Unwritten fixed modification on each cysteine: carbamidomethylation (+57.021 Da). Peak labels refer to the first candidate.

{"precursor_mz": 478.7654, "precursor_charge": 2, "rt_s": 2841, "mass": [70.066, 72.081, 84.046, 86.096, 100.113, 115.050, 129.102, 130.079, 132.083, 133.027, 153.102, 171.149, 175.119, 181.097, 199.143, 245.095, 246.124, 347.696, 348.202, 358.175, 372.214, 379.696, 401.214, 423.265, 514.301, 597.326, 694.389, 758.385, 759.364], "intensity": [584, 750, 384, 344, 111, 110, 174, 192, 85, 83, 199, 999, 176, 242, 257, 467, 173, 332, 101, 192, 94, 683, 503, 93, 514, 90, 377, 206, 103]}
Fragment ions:
| m/z | ion |
|---|---|
| 171.149 | a2 |
| 72.081 | immonium V |
| 379.696 | y6^2 |
| 70.066 | immonium P |
| 514.301 | y4 |
| 401.214 | y3 |
| 245.095 | int(PM(ox)) |
| 84.046 | immonium E-18 |
| 694.389 | y6-64 |
| 86.096 | immonium L/I |
| 347.696 | y6-64^2 |
| 199.143 | b2 |
| 758.385 | y6 |
| 175.119 | y1 |
Matches: {"VVPM(ox)LPER": 0.99}
Calculated mass: 955.5161 Da; Precursor error: +0.2 ppm; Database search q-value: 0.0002; From protein: Ribonuclease R (rnr, A0A0H2UPW1); Residues: 319-326; Stretches of unproven order: P3-M4, P6-E7

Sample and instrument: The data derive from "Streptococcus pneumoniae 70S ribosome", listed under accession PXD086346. The origin of the sample is Streptococcus pneumoniae TIGR4. Sample details: strain: TIGR4; material: purified 70S ribosome; extract: in-gel trypsin digest, three gel slices. Digestion of the proteins employed trypsin. Instrument = Q Exactive HF.